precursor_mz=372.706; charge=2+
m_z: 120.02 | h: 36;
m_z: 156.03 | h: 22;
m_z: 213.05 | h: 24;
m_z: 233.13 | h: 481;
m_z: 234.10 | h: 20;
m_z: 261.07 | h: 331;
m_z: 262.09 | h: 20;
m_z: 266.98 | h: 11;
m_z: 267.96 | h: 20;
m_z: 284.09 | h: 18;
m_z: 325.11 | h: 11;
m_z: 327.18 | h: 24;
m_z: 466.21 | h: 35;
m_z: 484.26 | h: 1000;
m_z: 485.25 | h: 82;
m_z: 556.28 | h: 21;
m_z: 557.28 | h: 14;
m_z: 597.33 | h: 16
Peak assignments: y1 156.03 | y2 213.05 | a2 233.13 | b2 261.07 | y3 284.09 | y5-H2O 466.21 | y5 484.26 | y5 13C 485.25
Peptide candidates:
- FILSAGH (confidence 0.99)
Modifications: none; Backbone bonds with an ion: 4 of 6; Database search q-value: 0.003; Observed mass: 743.397 Da; Specificity: one end was not made by the enzyme

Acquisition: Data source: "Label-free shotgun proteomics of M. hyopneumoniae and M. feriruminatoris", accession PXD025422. Species in the dataset: Mesomycoplasma hyopneumoniae 232 and Mycoplasma feriruminatoris. The sample: strain: 232; material: cells; medium: Hayflick medium without glucose with 0.5% sodium pyruvate; time: 48 h growth. Digestion of the proteins employed trypsin. The measurements used LTQ Orbitrap Velos as the mass spectrometer and CID for fragmentation. Fragments were measured at unit resolution, so match them within 0.5 m/z.